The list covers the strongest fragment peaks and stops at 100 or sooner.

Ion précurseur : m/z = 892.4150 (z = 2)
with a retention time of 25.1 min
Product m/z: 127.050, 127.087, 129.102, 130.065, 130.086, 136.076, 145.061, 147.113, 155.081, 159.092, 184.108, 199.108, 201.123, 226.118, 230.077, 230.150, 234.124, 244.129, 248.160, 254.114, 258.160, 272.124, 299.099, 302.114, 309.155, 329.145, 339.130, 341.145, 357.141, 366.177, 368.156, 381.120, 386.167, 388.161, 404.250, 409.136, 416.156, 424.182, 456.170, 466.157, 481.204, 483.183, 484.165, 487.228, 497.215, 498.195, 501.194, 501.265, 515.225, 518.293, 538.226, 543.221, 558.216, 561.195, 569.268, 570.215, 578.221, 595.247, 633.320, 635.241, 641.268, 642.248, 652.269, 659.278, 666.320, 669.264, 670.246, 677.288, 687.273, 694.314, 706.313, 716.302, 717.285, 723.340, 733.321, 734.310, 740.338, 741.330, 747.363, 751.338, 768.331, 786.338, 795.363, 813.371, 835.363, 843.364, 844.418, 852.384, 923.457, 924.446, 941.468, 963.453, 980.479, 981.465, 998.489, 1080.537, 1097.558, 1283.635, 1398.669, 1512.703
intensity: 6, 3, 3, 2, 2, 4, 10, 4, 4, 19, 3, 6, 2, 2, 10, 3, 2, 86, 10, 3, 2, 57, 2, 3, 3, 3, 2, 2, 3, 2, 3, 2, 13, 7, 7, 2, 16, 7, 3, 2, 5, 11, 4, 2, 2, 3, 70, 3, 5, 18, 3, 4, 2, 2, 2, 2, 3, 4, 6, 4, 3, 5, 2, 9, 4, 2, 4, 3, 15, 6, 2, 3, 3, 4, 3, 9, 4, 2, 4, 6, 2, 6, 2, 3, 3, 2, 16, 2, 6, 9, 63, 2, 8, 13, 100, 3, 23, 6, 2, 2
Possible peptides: {"[Carbamidomethyl]-DVNDWVGPPNDNGVTK": "35%", "D[Carbamidomethyl]VNDWVGPPNDNGVTK": "25%"}
The site of the modification is ambiguous.
Peaks accounted for (first sequence):
127.087,int. GP-CO
129.102,y1-H2O
130.086,y1-NH3
145.061,a1
147.113,y1
155.081,int. GP
159.092,W immonium
201.123,int. VT
230.077,int. ND
230.150,y2-H2O
244.129,a2
248.160,y2
254.114,b2-H2O
272.124,b2
302.114,int. DW
309.155,int. PPN
329.145,int. VND
366.177,int. GPPN
368.156,b3-H2O
386.167,b3
404.250,y4
416.156,int. NDW
424.182,int. PPND
483.183,b4-H2O
484.165,b4-NH3
498.195,int. PNDNG
501.194,b4
501.265,y5-NH3
515.225,int. VNDW
518.293,y5
538.226,int. PPNDN
595.247,int. PPNDNG
633.320,y6
659.278,a5
669.264,b5-H2O
670.246,b5-NH3
687.273,b5
747.363,y7
768.331,b6-H2O
786.338,b6
843.364,b7
844.418,y8
923.457,y9-H2O
924.446,y9-NH3
941.468,y9
980.479,y10-H2O
981.465,y10-NH3
998.489,y10
1080.537,y11-NH3
1097.558,y11
1283.635,y12
1398.669,y13
1512.703,y14

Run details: Material from Homo sapiens was analysed. Recorded for this sample: material: sputum. Proteins were proteolysed with trypsin. What were the spectra measured on? Q Exactive HF.